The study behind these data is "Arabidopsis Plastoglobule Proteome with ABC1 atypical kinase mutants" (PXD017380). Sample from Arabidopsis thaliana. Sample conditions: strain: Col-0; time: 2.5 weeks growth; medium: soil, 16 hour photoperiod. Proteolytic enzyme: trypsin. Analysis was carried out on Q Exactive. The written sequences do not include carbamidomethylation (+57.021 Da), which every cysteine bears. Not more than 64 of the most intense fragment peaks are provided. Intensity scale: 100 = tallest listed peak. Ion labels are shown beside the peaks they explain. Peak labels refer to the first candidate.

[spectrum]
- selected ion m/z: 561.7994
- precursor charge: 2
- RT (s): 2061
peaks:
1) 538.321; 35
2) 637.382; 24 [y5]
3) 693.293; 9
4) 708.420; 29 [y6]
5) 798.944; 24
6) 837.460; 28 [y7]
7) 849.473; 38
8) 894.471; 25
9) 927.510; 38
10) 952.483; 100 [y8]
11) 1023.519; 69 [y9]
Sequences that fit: {"VADEAVFMIK": "99%"}
Formula: C51H83N11O15S | Calculated mass: 1121.5791 Da | Precursor error: +4.6 ppm | Share of listed intensity explained: 60%